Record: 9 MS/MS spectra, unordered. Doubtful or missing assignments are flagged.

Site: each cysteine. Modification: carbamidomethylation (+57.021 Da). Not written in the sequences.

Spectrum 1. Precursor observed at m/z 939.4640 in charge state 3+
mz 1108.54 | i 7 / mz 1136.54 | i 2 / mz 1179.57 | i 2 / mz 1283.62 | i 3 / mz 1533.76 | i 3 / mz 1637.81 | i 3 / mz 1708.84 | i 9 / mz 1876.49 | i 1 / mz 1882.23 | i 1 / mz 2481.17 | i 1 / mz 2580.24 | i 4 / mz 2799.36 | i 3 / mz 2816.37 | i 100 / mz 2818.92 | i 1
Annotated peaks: 2816.37 p; 1708.84 b16; 1108.54 y12; 2580.24 y26; 1283.62 b11; 1637.81 b15; 1533.76 y17; 1179.57 y13; 1136.54 b10; 2481.17 y25
Candidates, best first:
1. HVVFTAETHNFPTGVAPFSGATTGTGGR: 0.60
2. something unlisted: 0.40
Measured neutral mass: 2815.370 Da

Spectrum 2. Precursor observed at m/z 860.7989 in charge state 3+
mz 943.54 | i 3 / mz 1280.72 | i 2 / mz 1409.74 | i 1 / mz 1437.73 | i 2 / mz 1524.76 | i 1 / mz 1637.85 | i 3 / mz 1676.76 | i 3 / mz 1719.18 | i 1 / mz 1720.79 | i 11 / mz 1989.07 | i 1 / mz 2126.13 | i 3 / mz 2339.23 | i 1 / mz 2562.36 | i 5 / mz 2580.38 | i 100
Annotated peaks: 2580.38 p; 1637.85 b16; 943.54 y9; 2126.13 y20; 1437.73 b14; 1280.72 y12; 1989.07 y19; 1524.76 b15; 2339.23 y22; 1409.74 a14
Candidates, best first:
1. AGLNVHNSHVTGLHSLPIVSITADK: 0.90
Molecular formula: C113H186N34O35
Matched intensity: 86%
Measured neutral mass: 2579.375 Da

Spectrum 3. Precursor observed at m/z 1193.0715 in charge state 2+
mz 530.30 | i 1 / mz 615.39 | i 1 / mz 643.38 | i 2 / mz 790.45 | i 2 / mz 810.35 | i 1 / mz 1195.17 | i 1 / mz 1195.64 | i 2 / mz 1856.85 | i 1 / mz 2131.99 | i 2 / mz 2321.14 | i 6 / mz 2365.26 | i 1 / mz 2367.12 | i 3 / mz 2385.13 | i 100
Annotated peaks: 2385.13 p; 790.45 b7; 2131.99 y19; 643.38 b6; 530.30 b5; 810.35 y7
Candidates, best first:
1. GPVYLLFSVNGSGHFCGVAEM[Oxidation]K: 0.60
2. something unlisted: 0.40
Measured neutral mass: 2384.128 Da

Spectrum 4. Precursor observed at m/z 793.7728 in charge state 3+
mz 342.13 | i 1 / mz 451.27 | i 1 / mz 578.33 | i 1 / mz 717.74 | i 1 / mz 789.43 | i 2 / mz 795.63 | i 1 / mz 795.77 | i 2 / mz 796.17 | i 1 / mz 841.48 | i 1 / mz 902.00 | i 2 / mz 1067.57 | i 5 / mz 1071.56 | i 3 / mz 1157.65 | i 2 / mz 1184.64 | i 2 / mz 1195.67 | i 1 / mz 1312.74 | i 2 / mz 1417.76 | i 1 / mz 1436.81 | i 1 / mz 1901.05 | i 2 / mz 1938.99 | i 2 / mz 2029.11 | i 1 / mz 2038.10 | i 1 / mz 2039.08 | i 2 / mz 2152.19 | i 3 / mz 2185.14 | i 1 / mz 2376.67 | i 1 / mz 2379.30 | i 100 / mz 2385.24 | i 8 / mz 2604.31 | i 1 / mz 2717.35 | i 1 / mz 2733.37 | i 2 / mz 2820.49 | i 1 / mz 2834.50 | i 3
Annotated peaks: 2379.30 p; 1067.57 y9; 1071.56 b10; 1184.64 b11; 1312.74 b12; 1901.05 y17; 1436.81 y13; 2038.10 y18; 717.74 y19+++; 841.48 y7; 2029.11 b18; 1195.67 y10; 578.33 b5
Candidates, best first:
1. VELHVHLDGAIKPETILYFGK: 0.90
Molecular formula: C112H175N27O30
Matched intensity: 76%
Measured neutral mass: 2378.297 Da

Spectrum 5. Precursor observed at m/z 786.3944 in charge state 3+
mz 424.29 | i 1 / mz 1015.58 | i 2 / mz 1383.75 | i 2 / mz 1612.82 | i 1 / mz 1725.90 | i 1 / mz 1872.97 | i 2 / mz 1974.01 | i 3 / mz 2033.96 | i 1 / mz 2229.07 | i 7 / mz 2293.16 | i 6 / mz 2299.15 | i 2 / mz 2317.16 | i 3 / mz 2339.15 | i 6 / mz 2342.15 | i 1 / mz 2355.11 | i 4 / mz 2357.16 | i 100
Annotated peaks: 2357.16 p; 2229.07 y20; 1383.75 b13; 1015.58 b9; 424.29 b4
Candidates, best first:
1. KPVVVFHAHDGPVYSM[Oxidation]VSTDR: 0.60
2. something unlisted: 0.40
Measured neutral mass: 2356.161 Da

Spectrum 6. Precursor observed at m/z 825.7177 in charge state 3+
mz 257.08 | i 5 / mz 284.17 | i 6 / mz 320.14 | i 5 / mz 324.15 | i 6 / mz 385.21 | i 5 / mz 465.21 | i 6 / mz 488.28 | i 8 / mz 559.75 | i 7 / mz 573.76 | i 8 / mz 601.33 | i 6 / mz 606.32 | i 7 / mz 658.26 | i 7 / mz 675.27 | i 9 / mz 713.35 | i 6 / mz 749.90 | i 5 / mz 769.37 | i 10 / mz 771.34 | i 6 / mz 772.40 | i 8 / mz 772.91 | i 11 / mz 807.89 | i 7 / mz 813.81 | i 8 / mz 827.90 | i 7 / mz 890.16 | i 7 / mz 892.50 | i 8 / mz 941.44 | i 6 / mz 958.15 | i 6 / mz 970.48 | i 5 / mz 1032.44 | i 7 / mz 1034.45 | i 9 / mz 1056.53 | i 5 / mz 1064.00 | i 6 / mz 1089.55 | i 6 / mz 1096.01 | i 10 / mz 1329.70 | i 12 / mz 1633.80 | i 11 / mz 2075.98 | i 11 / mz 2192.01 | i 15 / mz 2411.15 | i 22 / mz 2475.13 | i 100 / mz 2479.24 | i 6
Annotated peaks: 2475.13 p; 2075.98 y19; 1096.01 y20++; 675.27 b6; 1032.44 b9; 713.35 y13-H2O++; 385.21 y6++; 1056.53 y9
Candidates, best first:
1. FHDTSSPLM[Oxidation]ATQSSAETHWAVR: 0.90
Molecular formula: C106H159N31O36S
Matched intensity: 38%
Measured neutral mass: 2474.131 Da

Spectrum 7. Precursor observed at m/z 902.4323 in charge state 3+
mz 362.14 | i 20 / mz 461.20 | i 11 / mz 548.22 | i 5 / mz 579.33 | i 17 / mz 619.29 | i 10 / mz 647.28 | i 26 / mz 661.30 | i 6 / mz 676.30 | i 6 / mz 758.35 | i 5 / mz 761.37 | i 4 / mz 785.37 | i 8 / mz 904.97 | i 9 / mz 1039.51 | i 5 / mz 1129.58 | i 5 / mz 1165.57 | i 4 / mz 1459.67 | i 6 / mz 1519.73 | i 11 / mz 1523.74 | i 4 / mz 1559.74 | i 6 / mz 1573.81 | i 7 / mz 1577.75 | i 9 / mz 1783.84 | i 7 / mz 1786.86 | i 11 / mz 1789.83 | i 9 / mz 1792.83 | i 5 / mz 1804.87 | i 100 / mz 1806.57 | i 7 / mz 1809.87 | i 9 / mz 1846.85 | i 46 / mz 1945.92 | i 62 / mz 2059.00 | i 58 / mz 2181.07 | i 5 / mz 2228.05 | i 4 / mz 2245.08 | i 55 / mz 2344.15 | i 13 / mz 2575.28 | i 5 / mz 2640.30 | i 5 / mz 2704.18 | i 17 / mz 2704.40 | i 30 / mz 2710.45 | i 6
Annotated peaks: 1945.92 y18; 2059.00 y19; 2245.08 y20; 1846.85 y17; 647.28 b5; 362.14 b3; 579.33 y5; 2344.15 y21; 461.20 b4; 1519.73 b14-H2O; 619.29 a5; 1789.83 y16; 1459.67 y12; 2181.07 y20-CH4SO; 1039.51 y9; 548.22 int. DM[Oxidation]VW; 2228.05 y20-NH3
Candidates, best first:
1. VDM[Oxidation]VWIVGGSSVYQEAM[Oxidation]NQPGHLR: 0.90
Molecular formula: C117H181N33O37S2
Matched intensity: 57%
Measured neutral mass: 2704.275 Da

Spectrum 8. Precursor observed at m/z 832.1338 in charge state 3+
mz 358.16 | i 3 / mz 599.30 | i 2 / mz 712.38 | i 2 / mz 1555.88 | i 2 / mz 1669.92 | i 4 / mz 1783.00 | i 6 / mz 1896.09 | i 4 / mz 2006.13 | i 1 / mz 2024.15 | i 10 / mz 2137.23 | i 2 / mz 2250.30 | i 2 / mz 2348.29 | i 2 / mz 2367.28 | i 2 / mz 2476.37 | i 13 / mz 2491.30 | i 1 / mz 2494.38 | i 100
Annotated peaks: 2494.38 p; 2024.15 y19; 1783.00 y17; 1896.09 y18; 1669.92 y16; 358.16 b3; 2348.29 b22; 2250.30 y21; 712.38 b6; 599.30 b5; 2137.23 y20; 1555.88 y15; 2006.13 y19-H2O
Candidates, best first:
1. EDLIQIINHNLRPGLSLAGVGHK: 0.90
Molecular formula: C110H184N34O32
Matched intensity: 90%
Measured neutral mass: 2493.380 Da

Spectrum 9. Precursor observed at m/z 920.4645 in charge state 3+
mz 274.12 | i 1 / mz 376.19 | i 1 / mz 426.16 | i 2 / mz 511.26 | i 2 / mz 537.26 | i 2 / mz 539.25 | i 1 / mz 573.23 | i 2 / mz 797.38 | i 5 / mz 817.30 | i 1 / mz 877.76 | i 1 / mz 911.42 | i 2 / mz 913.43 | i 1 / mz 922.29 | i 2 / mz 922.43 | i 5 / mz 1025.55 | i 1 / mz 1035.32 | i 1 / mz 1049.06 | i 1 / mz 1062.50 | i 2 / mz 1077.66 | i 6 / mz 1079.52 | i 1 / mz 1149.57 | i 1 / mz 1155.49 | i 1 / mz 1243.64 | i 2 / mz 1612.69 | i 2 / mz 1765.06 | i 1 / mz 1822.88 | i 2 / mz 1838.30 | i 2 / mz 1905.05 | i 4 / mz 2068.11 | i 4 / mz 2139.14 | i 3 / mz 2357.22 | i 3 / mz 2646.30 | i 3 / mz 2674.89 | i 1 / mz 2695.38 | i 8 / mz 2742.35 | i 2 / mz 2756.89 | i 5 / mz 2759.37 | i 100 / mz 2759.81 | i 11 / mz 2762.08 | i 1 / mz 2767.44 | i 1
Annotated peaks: 2759.37 p; 1077.66 y9; 2068.11 y17; 1905.05 y16; 2357.22 y20; 2139.14 y18; 2646.30 y22; 1243.64 y21++; 1025.55 y17-H2O++; 274.12 b2
Candidates, best first:
1. ICEM[Oxidation]AAYFTHSNLQPVHMILVLR: 0.90
Molecular formula: C123H195N33O33S3
Matched intensity: 63%
Measured neutral mass: 2758.372 Da

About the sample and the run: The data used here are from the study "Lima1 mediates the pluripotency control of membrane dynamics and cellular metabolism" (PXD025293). Biological source: Mus musculus. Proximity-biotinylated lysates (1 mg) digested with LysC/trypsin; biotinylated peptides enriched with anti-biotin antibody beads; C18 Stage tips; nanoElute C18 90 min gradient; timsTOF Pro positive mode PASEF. The peptides come from proteins digested with trypsin. These spectra were measured on timsTOF Pro. Fragment peaks have been charge-reduced to 1+ wherever their charge could be determined.